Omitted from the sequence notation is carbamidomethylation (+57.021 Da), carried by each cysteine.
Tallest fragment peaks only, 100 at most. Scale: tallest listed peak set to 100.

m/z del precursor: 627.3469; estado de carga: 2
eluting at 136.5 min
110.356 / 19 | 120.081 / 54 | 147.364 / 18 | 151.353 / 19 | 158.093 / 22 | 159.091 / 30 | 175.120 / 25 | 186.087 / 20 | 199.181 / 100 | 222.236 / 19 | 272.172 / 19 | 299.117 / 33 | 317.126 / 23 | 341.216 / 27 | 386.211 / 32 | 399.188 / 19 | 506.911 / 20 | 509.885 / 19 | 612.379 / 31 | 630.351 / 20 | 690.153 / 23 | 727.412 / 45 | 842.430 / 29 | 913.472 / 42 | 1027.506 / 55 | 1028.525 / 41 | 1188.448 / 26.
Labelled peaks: 175.120 (y1 +R) | 272.172 (y2 +P) | 386.211 (y3 +N) | 612.379 (y5 +LI) | 727.412 (y6 +D) | 842.430 (y7 +D) | 913.472 (y8 +A) | 1027.506 (y9 +N) | 341.216 (b3 +LLN) | 158.093 (y1-17) | 199.181 (a2) | 186.087 (int(NA))
Best hit: LLNADDLINPR (firm, 99%)
Calculated monoisotopic mass: 1252.6776 Da
Mass error: +1.4 ppm
Bond coverage: 8 of 10
Protein match: methionine--tRNA ligase (LOC112290506, A9SRC9)
Location: 187-197
Taxon: Physcomitrium patens
Neutral mass: 1252.679 Da
Order not fixed by the main ion series: none

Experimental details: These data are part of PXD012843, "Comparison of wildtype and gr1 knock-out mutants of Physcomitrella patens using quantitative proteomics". The sample derives from Physcomitrium patens. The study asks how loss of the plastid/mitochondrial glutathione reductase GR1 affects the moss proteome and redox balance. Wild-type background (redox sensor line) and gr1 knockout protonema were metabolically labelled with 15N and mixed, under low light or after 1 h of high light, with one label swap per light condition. Sample conditions: material: protonema; treatment: high light; time: 1 h; mixed genotypes: wild type background (plastid roGFP2 sensor line) and gr1 knockout. Enzyme: trypsin. Spectra from Q Exactive, fragmentation method HCD.